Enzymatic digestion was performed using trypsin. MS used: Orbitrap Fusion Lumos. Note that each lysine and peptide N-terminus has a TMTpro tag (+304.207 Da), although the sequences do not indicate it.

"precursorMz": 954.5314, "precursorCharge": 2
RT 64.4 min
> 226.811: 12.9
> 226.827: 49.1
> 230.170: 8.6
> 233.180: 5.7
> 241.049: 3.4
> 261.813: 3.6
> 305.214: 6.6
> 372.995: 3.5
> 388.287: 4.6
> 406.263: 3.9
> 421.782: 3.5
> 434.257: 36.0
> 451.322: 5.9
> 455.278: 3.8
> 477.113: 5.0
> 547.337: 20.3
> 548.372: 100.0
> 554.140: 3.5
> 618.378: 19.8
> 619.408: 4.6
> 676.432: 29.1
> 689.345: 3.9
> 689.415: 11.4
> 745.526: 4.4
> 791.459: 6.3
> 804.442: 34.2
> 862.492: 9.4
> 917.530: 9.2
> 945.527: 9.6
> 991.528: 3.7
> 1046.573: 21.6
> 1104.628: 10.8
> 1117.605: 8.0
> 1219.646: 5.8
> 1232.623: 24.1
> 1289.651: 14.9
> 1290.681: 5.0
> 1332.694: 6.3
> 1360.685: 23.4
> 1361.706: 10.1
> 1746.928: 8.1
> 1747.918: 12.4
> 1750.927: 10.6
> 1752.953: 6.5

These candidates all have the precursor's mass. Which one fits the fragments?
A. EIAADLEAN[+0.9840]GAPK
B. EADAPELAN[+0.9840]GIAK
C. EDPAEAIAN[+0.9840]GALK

Choice A (EIAADLEAN[+0.9840]GAPK). b and y ions matched: 22 for A, 2 for B and 2 for C.

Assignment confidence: 99%
Peaks accounted for:
548.37,y2
434.26,b1
804.44,b5
676.43,y4
1232.62,b9
1360.69,b11
1046.57,b7
547.34,b2
618.38,b3
1289.65,b10
689.42,b4
1104.63,y8
1361.71,y11
945.53,parent-H2O²⁺
862.49,y6
917.53,b6
1117.61,b8
305.21,cleaved tag
791.46,y5
1332.69,a11
451.32,y1
1219.65,y9
1290.68,y10
619.41,y3
406.26,a1
991.53,y7